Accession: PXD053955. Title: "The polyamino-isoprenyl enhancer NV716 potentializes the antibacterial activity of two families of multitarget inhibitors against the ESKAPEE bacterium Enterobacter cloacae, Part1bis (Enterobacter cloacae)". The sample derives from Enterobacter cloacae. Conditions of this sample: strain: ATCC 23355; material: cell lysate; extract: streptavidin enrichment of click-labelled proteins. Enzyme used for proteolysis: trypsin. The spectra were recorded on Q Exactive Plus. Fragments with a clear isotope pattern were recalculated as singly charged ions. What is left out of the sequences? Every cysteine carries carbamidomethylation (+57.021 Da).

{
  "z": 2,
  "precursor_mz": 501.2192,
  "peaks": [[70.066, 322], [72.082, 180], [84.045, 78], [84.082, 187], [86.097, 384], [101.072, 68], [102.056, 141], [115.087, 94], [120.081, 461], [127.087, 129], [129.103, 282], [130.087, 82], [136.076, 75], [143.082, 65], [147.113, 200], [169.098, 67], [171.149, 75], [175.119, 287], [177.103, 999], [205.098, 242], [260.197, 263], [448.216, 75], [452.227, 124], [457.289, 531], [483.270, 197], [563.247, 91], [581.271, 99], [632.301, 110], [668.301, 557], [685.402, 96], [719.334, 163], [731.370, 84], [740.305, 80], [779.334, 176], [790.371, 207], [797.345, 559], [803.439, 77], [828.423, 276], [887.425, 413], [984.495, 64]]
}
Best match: GFESENYR - 0.99
Formula: C43H60N12O16 | Precursor mass error: -1.2 ppm | Intensity explained: 44% | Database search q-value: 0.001 | Measured neutral mass: 1000.424 Da | Order not shown by the fragments: G1-F2, N6-Y7
Annotated peaks:
ion	m/z
y1	175.119
y3	452.227
y4	581.271
y5	668.301
y6	797.345
b2	205.098
y6-H2O	779.334
a2	177.103
imm. E-H2O	84.045
imm. E	102.056
imm. F	120.081
imm. Y	136.076